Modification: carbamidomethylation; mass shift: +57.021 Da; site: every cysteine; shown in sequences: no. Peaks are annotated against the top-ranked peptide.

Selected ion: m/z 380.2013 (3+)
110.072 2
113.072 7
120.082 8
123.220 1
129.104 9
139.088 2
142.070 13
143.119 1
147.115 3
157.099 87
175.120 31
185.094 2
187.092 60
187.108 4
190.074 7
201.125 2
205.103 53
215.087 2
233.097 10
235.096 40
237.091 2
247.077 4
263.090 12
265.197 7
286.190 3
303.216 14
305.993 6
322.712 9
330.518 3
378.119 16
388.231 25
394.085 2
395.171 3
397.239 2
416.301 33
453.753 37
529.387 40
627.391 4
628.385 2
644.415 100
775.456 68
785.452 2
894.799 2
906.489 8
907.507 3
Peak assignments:
ion	m/z
y5	644.415
y6	775.456
a2	205.103
int MM-CO	235.096
y4	529.387
y7^2	453.753
y3	416.301
y1	175.120
y6^2	388.231
int MMD	378.119
y2	303.216
int MM	263.090
b2	233.097
y5^2	322.712
y7	906.489
y4^2	265.197
y5-NH3	627.391
int MD	247.077
y2-NH3	286.190
b2-H2O	215.087
Call: TMMMDIIKR
Est. probability: 99%
Modified residues: none
Calculated monoisotopic mass: 1137.5708 Da
Share of listed intensity explained: 69%
Protein: Flavin-containing monooxygenase 2 (FMO2, Q99518)
Protein's organism: Homo sapiens
Order not shown by the fragments: T1-M2

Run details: The sample was taken from Homo sapiens. Digest: trypsin. Fragmentation type: HCD.